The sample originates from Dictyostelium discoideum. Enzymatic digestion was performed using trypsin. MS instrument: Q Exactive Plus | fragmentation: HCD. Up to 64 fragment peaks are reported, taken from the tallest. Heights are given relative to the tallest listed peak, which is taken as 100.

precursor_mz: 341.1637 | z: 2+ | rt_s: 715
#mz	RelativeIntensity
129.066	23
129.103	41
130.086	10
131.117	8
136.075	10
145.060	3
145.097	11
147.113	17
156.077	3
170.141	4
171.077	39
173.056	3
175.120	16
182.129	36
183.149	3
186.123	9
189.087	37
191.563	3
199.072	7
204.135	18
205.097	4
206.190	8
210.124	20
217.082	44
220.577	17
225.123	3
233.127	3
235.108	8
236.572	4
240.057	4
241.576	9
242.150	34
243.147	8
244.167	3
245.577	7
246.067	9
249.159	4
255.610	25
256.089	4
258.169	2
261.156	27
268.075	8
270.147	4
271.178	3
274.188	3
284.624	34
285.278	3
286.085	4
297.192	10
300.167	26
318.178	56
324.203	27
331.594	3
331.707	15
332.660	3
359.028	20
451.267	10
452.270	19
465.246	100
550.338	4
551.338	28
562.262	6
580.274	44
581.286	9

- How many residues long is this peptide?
  Its length is 7 residues.

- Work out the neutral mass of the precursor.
  Evaluating 2 × (m/z − 1.00728) gives 680.313 Da.

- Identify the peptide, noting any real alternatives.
  TDFGGGK
Probability: 0.99

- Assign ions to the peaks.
  465.246 y5
318.178 y4
580.274 y6
217.082 b2
129.103 y1-H2O
189.087 a2
261.156 y3
300.167 y4-H2O
204.135 y2
147.113 y1
130.086 y1-NH3
186.123 y2-H2O
243.147 y3-H2O
199.072 b2-H2O
562.262 y6-H2O
233.127 y5^2

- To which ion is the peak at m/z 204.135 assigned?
  It is y2 at m/z 204.135: the last 2 residues (GK), charge 1+.

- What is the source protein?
  Small ribosomal subunit protein eS24 (rps24, Q75K27), residues 64 to 70.

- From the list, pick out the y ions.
  y1, y2, y3, y4, y5 and y6.